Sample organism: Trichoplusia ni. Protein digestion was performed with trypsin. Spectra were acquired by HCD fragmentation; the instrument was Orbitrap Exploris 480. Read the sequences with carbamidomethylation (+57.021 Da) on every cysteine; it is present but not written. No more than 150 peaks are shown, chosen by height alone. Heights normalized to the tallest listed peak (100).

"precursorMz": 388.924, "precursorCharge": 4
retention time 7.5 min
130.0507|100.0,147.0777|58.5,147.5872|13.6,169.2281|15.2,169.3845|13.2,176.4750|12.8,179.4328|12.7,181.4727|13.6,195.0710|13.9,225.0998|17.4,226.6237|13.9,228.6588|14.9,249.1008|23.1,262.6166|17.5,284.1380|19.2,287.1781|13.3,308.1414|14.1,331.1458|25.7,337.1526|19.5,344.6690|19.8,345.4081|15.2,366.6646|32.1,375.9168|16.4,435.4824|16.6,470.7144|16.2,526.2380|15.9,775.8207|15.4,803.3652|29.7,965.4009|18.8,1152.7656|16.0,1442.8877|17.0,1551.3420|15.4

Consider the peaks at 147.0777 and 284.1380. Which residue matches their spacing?
Gap of 137.0603 observed, consistent with residue mass 137.0589 for histidine (H).

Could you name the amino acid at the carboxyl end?
That is glutamine (Q).

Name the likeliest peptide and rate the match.
DHRDHAAHSNQHQ (prob. 0.99)

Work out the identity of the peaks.
130.0507 is y1-NH3; 147.0777 is y1; 366.6646 is b6++; 803.3652 is b7; 331.1458 is b5++; 284.1380 is y2; 262.6166 is b4++; 225.0998 is a2; 470.7144 is b8++; 526.2380 is y4

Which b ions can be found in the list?
b4, b5, b6, b7 and b8.

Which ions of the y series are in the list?
y1, y2 and y4.